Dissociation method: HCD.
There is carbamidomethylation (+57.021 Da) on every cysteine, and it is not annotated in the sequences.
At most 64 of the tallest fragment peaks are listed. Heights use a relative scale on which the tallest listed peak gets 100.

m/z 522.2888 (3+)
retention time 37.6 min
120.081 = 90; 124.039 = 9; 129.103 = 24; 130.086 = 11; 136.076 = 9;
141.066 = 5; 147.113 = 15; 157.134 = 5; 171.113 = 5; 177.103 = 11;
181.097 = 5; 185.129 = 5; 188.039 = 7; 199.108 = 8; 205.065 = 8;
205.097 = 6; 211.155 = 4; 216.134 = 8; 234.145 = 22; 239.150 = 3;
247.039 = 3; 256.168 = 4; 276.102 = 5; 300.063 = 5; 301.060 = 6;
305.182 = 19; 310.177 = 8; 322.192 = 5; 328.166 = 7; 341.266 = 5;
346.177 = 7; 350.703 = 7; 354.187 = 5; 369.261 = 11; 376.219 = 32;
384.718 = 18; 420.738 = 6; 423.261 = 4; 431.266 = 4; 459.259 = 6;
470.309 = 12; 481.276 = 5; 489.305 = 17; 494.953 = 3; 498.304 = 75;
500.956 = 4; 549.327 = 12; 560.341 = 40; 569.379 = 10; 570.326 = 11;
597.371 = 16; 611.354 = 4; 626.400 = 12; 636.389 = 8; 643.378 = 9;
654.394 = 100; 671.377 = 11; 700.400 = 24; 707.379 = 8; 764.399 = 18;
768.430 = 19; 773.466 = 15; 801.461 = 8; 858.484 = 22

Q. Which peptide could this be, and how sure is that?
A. RVLEVGFGM[Oxidation]AIAASK (near certain, 99%)

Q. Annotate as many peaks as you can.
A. 147.113 (y1); 234.145 (y2); 305.182 (y3); 376.219 (y4); 489.305 (y5); 560.341 (y6); 707.379 (y7); 764.399 (y8); 369.261 (b3); 498.304 (b4); 597.371 (b5); 654.394 (b6); 801.461 (b7); 858.484 (b8); 129.103 (y1-H2O); 130.086 (y1-NH3); 216.134 (y2-H2O); 643.378 (y7-CH4SO); 700.400 (y8-CH4SO); 239.150 (b2-NH3); 120.081 (b2-NH3^2); 481.276 (b4-NH3); 636.389 (b6-H2O); 420.738 (b8-H2O^2); 341.266 (a3); 470.309 (a4); 569.379 (a5); 626.400 (a6); 773.466 (a7); 500.956 (precursor-CH4SO^3); 157.134 (internal AI-CO); 177.103 (internal GF-CO); 185.129 (internal AI); 205.065 (internal GM[Oxidation]); 205.097 (internal GF); 256.168 (internal AIA); 276.102 (internal GM[Oxidation]A)